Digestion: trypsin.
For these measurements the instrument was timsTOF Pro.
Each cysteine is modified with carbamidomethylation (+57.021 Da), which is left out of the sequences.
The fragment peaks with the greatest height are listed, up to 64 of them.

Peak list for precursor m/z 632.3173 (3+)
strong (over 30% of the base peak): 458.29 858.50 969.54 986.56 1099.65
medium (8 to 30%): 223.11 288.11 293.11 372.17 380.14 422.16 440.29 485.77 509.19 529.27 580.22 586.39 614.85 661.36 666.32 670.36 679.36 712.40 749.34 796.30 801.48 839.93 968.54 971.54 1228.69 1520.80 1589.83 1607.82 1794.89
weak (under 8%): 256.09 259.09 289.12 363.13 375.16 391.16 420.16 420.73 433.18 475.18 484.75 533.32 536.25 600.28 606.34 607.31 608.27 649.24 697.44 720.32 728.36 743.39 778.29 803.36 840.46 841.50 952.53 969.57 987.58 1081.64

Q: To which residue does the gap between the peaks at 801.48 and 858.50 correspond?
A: The peaks are 57.02 apart, matching glycine (G) with residue mass 57.02.

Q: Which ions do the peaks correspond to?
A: 458.29 y4; 586.39 y5 +K; 801.48 y7 +SQ; 858.50 y8 +G; 986.56 y9 +Q; 1099.65 y10 +I; 1228.69 y11 +E; 614.85 y11(2+); 679.36 y12(2+) +E; 1520.80 y13 +Y; 1607.82 y14 +S; 839.93 y15(2+) +A; 796.30 b7; 440.29 y4-18; 968.54 y9-18; 969.54 y9-17; 1081.64 y10-18; 606.34 y11-17(2+); 670.36 y12-18(2+); 1589.83 y14-18; 649.24 b6-18; 778.29 b7-18; 259.09 int EE; 293.11 int YE; 372.17 int EEI; 380.14 int SYE; 422.16 int YEE; 509.19 int SYEE

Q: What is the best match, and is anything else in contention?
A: TDASYEEIQGSQKPTLK
Certainty: firm, 99%

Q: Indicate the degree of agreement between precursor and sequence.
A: With a calculated m/z of 632.3179, the error comes to -1.0 ppm.